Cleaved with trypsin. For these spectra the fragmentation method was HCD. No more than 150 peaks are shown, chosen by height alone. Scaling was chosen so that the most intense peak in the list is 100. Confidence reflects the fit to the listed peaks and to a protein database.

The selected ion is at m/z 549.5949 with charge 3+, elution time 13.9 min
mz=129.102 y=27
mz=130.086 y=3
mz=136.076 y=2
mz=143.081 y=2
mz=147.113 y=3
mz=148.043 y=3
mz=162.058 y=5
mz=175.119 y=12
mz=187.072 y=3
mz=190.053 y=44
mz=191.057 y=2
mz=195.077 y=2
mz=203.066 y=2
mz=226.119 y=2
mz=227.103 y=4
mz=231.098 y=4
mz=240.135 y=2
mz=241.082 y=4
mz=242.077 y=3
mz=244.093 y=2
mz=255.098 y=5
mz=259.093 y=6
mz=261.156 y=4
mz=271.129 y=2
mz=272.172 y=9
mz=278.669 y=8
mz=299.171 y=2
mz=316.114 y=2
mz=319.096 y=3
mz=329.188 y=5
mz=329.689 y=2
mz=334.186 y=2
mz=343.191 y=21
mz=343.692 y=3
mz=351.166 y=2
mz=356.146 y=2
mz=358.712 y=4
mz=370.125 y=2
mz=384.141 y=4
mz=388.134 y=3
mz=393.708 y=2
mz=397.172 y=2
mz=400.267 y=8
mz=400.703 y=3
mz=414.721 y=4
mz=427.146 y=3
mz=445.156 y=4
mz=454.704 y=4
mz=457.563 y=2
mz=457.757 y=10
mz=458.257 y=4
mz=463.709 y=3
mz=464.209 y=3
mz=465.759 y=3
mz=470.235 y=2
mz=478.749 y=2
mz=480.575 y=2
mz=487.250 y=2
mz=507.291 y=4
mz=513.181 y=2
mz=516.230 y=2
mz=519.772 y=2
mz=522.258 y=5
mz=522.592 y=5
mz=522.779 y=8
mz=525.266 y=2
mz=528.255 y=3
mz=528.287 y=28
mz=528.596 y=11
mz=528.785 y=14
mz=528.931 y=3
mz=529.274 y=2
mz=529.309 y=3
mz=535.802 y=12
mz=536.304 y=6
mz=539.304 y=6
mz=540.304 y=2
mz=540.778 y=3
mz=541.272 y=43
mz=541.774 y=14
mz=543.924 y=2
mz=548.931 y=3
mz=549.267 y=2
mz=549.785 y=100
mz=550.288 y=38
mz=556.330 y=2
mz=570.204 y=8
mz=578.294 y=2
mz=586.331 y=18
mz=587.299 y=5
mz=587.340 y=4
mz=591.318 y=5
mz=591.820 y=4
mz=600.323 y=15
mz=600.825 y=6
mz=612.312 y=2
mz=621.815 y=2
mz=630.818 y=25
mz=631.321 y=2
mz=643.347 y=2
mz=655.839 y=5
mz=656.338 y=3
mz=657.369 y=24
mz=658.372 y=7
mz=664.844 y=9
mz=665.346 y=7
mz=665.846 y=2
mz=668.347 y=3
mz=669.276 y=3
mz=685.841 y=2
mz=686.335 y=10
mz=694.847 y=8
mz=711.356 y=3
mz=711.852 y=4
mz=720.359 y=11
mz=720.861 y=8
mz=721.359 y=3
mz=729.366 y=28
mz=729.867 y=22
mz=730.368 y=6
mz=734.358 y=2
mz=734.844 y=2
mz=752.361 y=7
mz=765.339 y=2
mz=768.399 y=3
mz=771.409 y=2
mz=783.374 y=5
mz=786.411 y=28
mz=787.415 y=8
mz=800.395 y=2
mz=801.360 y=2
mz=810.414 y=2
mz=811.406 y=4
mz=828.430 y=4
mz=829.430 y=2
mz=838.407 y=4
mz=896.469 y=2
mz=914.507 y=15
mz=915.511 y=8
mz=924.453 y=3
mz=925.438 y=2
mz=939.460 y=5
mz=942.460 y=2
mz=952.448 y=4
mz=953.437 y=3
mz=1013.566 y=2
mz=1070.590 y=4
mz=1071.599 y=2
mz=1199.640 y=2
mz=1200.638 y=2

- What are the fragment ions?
  - y1+ +R, 175.12
- y2+ +P, 272.17
- y3+ +K, 400.27
- y4+ +E, 529.31
- y5+ +G, 586.33
- y6+ +A, 657.37
- y6++, 329.19
- y7+ +E, 786.41
- y7++, 393.71
- y8+ +K, 914.51
- y8++, 457.76
- y9+ +V, 1013.57
- y9++, 507.29
- y10+ +G, 1070.59
- y10++, 535.80
- y11+ +E, 1199.64
- y11++, 600.32
- y12++ +E, 664.84
- y13++ +E, 729.37
- b1+ +[Acetyl]-M[Oxidation], 190.05
- b2+ +E, 319.10
- y7-H2O+, 768.40
- y11-H2O++, 591.32
- y12-H2O++, 655.84
- y13-H2O++, 720.36
- b2-CH4SO+, 255.10
- b3-CH4SO+, 384.14
- b4-CH4SO+, 513.18
- b5-CH4SO+, 570.20
- b6-CH4SO+, 669.28
- a1+, 162.06
- precursor-NH3+++, 543.92
- int. EG, 187.07
- int. EE-CO, 231.10
- int. EE-H2O, 241.08
- int. EE, 259.09
- int. EEG, 316.11
- int. EEE-H2O, 370.13
- int. EEE, 388.13
- int. EEEG, 445.16
- b1+ iso1, 191.06
- y6++ iso1, 329.69
- y8++ iso1, 458.26
- y10++ iso1, 536.30
- y11-H2O++ iso1, 591.82
- y11++ iso1, 600.83
- y12-H2O++ iso1, 656.34
- y6+ iso1, 658.37
- y12++ iso1, 665.35
- y12++ iso2, 665.85
- y13-H2O++ iso1, 720.86
- y13-H2O++ iso2, 721.36
- y13++ iso1, 729.87
- y13++ iso2, 730.37
- y7+ iso1, 787.42
- y8+ iso1, 915.51
- y10+ iso1, 1071.60
- y11+ iso1, 1200.64

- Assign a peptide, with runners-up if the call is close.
  [Acetyl]-M[Oxidation]EEEGVKEAGEKPR [high, 99%]

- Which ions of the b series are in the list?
  b1 and b2.

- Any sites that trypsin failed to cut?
  missed=1; after K7.

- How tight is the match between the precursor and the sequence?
  Taking 549.5945 as the calculated m/z, the error equals +0.7 ppm.